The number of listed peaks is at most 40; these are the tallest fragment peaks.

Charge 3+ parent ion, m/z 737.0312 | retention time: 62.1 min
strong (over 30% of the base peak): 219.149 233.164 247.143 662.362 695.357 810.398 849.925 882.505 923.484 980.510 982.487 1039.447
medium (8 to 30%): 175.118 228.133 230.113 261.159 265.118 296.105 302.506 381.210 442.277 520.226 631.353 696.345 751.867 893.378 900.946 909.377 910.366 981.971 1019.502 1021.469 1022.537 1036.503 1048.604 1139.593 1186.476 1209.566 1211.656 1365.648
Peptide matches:
1) FVYTPVHGVGHNYMIEAFK - probable
Mods: none
Chemical formula: C105H149N25O26S
Calculated monoisotopic mass: 2208.0826 Da
Mass error: -4.9 ppm
Intensity explained: 24%
Bonds covered: 5 of 18
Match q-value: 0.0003
Protein's organism: Nasonia vitripennis
Precursor neutral mass: 2208.072 Da
Order taken from the database: F1-V2, Y3-T4, P5-V6, G8-V9, G10-K19
Annotation: [(1209.57, "y10"), (1365.65, "y12 +GV"), (751.87, "y13++ +H"), (849.93, "y15++ +PV"), (981.97, "y17++ +YT"), (247.14, "b2 +FV"), (219.15, "a2")]

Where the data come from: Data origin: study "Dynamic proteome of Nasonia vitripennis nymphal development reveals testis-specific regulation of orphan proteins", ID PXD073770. Sample origin: Nasonia vitripennis. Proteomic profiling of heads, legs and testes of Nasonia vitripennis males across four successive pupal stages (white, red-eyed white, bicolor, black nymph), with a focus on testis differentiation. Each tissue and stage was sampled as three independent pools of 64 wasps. The digestion used trypsin. Data were collected on Q Exactive HF.